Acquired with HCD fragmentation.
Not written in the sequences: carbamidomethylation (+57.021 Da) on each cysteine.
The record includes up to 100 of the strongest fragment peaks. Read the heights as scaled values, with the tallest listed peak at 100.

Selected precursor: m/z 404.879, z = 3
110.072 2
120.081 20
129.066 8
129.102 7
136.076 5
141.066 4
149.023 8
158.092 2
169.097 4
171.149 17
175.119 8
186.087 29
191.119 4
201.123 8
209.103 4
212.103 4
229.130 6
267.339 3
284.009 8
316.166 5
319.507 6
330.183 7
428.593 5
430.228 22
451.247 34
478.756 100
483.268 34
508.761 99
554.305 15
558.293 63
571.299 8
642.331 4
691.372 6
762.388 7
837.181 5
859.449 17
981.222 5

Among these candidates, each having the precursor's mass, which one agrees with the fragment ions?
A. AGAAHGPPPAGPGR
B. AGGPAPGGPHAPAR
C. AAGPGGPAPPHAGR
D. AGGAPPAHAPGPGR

AGGAPPAHAPGPGR (D). Matched b and y ions by option: 5 for A, 7 for B, 4 for C and 11 for D.

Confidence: 99%
Peak labels:
478.756: y10++
483.268: y5
186.087: b3
430.228: y9++
859.449: y9
554.305: y6
175.119: y1
571.299: y13++
129.066: b2
762.388: y8
691.372: y7
209.103: internal-AH
169.097: internal-AP
212.103: internal-GPG
158.092: a3
110.072: imm(H)